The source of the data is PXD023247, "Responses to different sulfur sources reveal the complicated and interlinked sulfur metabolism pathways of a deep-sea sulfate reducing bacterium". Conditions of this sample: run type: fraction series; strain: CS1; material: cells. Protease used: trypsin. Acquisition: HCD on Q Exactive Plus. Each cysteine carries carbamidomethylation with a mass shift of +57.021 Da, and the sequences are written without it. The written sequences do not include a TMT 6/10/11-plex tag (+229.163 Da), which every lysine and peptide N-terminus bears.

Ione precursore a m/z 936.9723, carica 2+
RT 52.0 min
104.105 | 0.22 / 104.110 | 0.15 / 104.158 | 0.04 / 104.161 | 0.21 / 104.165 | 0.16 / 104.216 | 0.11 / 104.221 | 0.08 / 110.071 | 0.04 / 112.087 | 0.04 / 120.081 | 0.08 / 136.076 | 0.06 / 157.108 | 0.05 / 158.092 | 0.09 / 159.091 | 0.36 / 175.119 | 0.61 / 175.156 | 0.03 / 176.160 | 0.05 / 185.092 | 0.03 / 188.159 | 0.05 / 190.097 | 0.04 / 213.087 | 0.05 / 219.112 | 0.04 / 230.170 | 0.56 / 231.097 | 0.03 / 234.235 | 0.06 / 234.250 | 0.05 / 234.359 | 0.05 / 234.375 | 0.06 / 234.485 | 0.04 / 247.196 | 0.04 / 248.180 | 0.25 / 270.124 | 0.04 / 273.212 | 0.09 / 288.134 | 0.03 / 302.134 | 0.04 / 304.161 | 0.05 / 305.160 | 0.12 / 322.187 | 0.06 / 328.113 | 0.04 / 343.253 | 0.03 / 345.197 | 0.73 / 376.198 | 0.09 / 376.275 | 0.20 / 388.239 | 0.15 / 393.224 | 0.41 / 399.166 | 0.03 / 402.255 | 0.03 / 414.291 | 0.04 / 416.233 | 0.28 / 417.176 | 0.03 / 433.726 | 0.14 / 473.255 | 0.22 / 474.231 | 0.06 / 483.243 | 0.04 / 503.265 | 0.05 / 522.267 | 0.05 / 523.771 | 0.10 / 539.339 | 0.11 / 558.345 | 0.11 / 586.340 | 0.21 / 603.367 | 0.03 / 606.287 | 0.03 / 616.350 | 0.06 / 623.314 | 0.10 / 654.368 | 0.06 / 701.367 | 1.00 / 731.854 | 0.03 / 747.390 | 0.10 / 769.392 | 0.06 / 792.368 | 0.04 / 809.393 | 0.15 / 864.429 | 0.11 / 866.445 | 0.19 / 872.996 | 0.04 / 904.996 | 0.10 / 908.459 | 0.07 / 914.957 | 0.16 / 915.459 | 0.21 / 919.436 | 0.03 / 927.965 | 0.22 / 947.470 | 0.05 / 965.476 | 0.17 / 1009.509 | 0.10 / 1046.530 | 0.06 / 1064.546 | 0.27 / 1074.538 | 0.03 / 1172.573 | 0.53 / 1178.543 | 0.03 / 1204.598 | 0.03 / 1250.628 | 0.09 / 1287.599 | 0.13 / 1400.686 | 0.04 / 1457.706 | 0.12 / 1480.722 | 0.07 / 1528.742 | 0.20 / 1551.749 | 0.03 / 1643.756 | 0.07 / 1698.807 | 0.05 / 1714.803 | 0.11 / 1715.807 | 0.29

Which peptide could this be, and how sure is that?
DAGLDYTVWTEAFR
Probability correct: 99%
Other contenders: none in contention

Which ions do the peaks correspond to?
immonium R-NH3	112.087
immonium F	120.081
immonium Y	136.076
y1-H2O+	157.108
y1-NH3+	158.092
immonium W	159.091
y1+	175.119
TE-H2O internal	213.087
AF internal	219.112
intact tag	230.170
TE internal	231.097
WT-H2O internal	270.124
WT internal	288.134
TEA internal	302.134
y2-NH3+	305.160
y2+	322.187
b1+	345.197
y3-NH3+	376.198
a2+	388.239
y3+	393.224
WTE-H2O internal	399.166
b2+	416.233
WTE internal	417.176
b3+	473.255
y4+	522.267
a4+	558.345
b4+	586.340
y5-NH3+	606.287
y5+	623.314
b5+	701.367
y6-NH3+	792.368
y6+	809.393
b6+	864.429
y7+	908.459
precursor-H2O++	927.965
b7-H2O+	947.470
b7+	965.476
y8+	1009.509
b8-H2O+	1046.530
b8+	1064.546
y9+	1172.573
b9+	1250.628
y10+	1287.599
y11+	1400.686
y12+	1457.706
b11+	1480.722
y13+	1528.742
b12+	1551.749
b13+	1698.807

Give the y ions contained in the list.
y1, y2, y3, y4, y5, y6, y7, y8, y9, y10, y11, y12 and y13.

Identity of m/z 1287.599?
Peak m/z 1287.599 -> y10+: the last 10 residues (DYTVWTEAFR), charge 1+.

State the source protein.
FAD-dependent oxidoreductase (E8L03_11030, A0ABX6NGM8), residues 366 to 379.

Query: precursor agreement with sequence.
Expected m/z 936.9701; deviation +2.3 ppm.